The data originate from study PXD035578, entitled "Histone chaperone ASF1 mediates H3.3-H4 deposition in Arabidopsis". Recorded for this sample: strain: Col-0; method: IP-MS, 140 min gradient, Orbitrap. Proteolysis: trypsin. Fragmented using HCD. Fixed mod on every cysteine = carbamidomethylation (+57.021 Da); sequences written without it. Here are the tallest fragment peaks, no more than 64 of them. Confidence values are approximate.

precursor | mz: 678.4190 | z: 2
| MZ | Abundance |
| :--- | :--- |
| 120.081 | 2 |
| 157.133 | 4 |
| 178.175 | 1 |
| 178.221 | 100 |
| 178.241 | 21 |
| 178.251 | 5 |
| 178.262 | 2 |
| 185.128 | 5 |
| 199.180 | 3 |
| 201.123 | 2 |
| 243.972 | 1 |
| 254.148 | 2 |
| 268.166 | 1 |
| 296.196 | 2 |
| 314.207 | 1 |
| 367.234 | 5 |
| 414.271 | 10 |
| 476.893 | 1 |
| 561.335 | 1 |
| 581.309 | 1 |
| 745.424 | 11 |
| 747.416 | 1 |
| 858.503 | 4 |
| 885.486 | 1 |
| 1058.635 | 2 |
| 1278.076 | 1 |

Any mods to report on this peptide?
None to report.

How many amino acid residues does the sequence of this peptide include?
It has 13 residues.

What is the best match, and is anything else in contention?
ALITVLPSFPGIK
Probability correct: 0.99
Competing matches: none

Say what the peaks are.
745.424 → y7+
414.271 → y4+
185.128 → b2+
858.503 → y8+
157.133 → a2+
1058.635 → y10+
296.196 → ITV-H2O internal
120.081 → Imm-F
314.207 → ITV internal
561.335 → y5+
268.166 → PGI internal

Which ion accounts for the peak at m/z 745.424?
The peak at m/z 745.424 belongs to y7+, i.e. the last 7 residues (PSFPGIK), charge 1+.